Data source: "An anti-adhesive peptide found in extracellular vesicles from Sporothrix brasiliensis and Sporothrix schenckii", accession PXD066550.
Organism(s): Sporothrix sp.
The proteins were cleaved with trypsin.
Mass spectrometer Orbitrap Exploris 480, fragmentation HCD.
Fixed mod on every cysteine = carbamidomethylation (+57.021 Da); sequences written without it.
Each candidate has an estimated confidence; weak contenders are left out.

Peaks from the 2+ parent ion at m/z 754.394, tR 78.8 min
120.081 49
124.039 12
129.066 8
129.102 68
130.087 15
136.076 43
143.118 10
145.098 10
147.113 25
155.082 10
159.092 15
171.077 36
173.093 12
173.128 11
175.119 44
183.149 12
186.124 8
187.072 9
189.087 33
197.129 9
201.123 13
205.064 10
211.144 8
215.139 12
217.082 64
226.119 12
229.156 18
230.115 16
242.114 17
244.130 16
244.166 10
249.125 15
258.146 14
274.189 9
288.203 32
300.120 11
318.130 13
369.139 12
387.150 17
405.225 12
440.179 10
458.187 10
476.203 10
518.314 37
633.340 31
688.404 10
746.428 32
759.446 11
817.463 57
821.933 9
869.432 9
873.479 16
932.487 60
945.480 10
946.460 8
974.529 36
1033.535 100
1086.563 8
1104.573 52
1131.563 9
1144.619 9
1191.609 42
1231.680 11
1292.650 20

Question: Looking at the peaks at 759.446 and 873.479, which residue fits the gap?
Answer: The match is asparagine (N): gap 114.033, residue mass 114.043.

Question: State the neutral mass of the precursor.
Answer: 1506.773 Da, found by subtracting 1.00728 from the m/z and multiplying the difference by 2.

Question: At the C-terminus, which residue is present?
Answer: R = arginine.

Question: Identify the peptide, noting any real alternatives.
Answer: EFSGITNATIADLR (0.99)

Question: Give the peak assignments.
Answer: 120.081 -> imm. F, 175.119 -> y1, 249.125 -> a2, 288.203 -> y2, 688.404 -> y6, 759.446 -> y7, 873.479 -> y8, 974.529 -> y9, 1144.619 -> y11, 1231.680 -> y12

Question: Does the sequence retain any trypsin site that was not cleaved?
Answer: Count: 0.

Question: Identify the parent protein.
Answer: GTPase activating protein (GAP) (GYP2, A0ABP0D081, Sporothrix eucalyptigena), residues 562 to 575 (other genes whose proteins hold it: 1).